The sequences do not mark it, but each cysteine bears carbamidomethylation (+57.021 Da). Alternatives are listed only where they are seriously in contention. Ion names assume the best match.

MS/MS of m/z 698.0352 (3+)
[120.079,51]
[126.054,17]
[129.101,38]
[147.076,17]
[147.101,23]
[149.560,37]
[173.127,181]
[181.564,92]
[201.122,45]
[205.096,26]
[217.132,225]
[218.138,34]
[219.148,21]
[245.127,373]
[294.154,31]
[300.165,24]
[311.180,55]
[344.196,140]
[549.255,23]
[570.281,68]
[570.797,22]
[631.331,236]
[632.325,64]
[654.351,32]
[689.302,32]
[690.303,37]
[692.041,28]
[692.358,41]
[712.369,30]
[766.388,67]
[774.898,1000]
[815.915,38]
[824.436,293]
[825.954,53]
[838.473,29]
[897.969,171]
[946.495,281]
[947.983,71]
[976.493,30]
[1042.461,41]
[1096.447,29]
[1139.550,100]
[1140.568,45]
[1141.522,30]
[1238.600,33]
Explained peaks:
147.076  y1 +Q
1139.550  y10
570.281  y10^2+
1238.600  y11 +V
774.898  y14^2+ +PGR
824.436  y15^2+ +V
897.969  y16^2+ +F
946.495  y17^2+ +P
631.331  y17^3+
201.122  b2 +SL
766.388  y14-NH3^2+
815.915  y15-NH3^2+
173.127  a2
692.041  precursor-H2O^3+
692.358  precursor-NH3^3+
217.132  internal PF-CO
245.127  internal PF
311.180  internal PGR
344.196  internal PFV
120.079  imm F
218.138  internal PF-CO isotope
Sequences that fit:
  SLPFVPGRVPPSSFSRFSQ (90%)
Monoisotopic mass: 2091.0902 Da
Precursor error: -3.1 ppm
Intensity explained: 80%
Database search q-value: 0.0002
Source protein: Opiorphin prepropeptide (OPRPN, Q99935)
Location: 62-80
Organism: Homo sapiens
Precursor neutral mass: 2091.084 Da
Order taken from the database: S1-L2, P6-R8, P10-S18

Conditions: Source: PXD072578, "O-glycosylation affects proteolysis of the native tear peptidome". The sample was taken from Homo sapiens. Experimental condition: material: tear fluid; extract: endogenous peptides (10 kDa filtrate). Which protease was used? None; the peptides were measured undigested. The instrument in this experiment was Orbitrap Eclipse; ions were fragmented by HCD.